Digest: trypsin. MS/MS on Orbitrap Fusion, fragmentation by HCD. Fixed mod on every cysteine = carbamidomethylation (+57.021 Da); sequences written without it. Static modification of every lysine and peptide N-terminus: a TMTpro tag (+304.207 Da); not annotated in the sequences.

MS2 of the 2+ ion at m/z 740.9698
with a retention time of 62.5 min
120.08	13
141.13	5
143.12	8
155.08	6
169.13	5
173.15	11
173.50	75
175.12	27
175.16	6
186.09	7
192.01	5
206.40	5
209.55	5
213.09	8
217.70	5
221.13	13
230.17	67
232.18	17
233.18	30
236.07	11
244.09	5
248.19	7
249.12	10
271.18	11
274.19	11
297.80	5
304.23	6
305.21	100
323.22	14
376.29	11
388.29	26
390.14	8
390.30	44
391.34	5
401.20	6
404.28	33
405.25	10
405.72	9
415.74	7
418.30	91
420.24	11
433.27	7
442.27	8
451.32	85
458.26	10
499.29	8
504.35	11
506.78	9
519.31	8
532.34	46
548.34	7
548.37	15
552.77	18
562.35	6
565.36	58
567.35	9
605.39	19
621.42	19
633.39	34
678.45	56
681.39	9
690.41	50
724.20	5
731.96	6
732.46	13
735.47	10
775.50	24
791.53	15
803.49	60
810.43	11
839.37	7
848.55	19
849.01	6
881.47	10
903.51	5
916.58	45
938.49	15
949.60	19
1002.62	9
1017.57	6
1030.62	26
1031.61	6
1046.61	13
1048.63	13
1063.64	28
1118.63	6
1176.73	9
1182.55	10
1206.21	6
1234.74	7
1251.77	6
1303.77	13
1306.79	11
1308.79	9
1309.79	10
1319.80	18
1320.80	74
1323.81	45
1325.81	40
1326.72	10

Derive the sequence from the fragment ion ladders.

The precursor's neutral mass is 1479.925 Da, given m/z 740.9698 and charge 2+.

In the y series, reading runs from the C-terminus and begins at water plus a proton (19.018):
y1 451.32: +432.30 = K(+304.21)
y2 565.36: +114.04 = N
y3 678.45: +113.09 = L/I
y4 791.53: +113.08 = L/I
y5 848.55: +57.02 = G
y6 949.60: +101.05 = T
y7 1063.64: +114.04 = N
Final y -> MH+: 417.29 = L/I with the terminal +304.21

b series read N-terminus first; origin at a proton (1.007):
b1 418.30: +417.29 = L/I with the terminal +304.21
b2 532.34: +114.04 = N
b3 633.39: +101.05 = T
b4 690.41: +57.02 = G
b5 803.49: +113.08 = L/I
b6 916.58: +113.09 = L/I
b7 1030.62: +114.04 = N
Step from the final b ion to the whole peptide (MH+ - H2O): 432.30 = K(+304.21)

Matched to LNTGILNK, 1479.927 Da calc. Note that the steps do not separate L from I.

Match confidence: 0.99
Fragment matches: {"tag ion": 305.21, "a1+": 390.30, "b1+": 418.30, "y1+": 451.32, "a2+": 504.35, "b2+": 532.34, "y2-NH3+": 548.34, "y2+": 565.36, "a3+": 605.39, "b3+": 633.39, "y3+": 678.45, "b4+": 690.41, "parent-H2O++": 731.96, "parent-NH3++": 732.46, "a5+": 775.50, "y4+": 791.53, "b5+": 803.49, "y5+": 848.55, "b6+": 916.58, "y6+": 949.60, "a7+": 1002.62, "b7+": 1030.62, "y7-NH3+": 1046.61, "y7+": 1063.64}